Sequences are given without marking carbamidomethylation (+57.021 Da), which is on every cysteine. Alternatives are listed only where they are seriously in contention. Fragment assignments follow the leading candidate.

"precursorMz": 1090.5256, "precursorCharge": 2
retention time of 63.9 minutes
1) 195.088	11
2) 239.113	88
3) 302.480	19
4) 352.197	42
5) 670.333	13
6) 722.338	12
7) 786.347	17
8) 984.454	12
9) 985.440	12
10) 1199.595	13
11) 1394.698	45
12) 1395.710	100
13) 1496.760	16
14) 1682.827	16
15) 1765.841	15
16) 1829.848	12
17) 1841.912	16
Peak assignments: {"y6": 670.333, "y9 +GQE": 984.454, "y13": 1394.698, "b2 +TH": 239.113, "b3 +L": 352.197, "b7": 786.347}
Peptide candidates:
1. THLM[+15.9949]DATPVTLGQEFGGYAR (fairly high)
Modified residues: oxidation on M4; Formula: C95H146N26O31S; Monoisotopic mass: 2179.0368 Da; Mass error: -0.1 ppm; Intensity explained: 47%; Bonds covered: 5 of 19; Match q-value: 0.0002; Neutral mass: 2179.037 Da

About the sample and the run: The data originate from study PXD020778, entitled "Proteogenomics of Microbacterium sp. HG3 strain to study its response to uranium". The material is from Microbacterium sp. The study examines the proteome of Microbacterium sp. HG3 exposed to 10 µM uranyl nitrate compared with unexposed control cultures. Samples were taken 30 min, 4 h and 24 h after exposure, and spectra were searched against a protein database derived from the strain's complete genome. Experimental condition: strain: HG3. The sample was digested using trypsin. For these measurements the instrument was Q Exactive HF.